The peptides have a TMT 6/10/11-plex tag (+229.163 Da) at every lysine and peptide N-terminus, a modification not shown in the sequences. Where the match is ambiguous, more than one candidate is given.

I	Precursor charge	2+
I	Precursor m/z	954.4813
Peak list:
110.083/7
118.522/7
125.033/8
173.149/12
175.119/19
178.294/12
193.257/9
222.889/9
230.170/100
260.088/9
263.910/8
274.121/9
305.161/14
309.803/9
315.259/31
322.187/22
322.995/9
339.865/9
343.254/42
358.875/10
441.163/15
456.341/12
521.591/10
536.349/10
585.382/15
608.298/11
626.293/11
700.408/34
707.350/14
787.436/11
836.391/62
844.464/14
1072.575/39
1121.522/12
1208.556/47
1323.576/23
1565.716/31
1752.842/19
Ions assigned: 175.119: y1; 322.187: y2; 707.350: y5; 836.391: y6; 1121.522: y9; 1208.556: y10; 1323.576: y11; 1565.716: y13; 343.254: b1; 456.341: b2; 585.382: b3; 700.408: b4; 787.436: b5; 844.464: b6; 1072.575: b8; 305.161: y2-NH3; 315.259: a1; 260.088: int DSG; 230.170: cleaved tag
Candidate: ILEDSGLDEQQEFR
Chance of being right: 0.99
Modified residues: only the fixed ones
Chemical formula: C79[13C]4H131N20[15N]O30
Calculated mass: 1906.9475 Da
Explained intensity: 74%
Bond coverage: 10 of 13
Source protein: TBC1 domain family member 4 (TBC1D4, A0A8C0MST8)
Position in protein: 306-319
Organism: Canis lupus
Neutral mass: 1906.948 Da

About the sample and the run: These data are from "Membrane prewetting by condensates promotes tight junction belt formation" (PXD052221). Sample source (organism): Canis lupus familiaris. Sample conditions: strain: MDCK-II. The protease used was trypsin. Run on Orbitrap Fusion Lumos.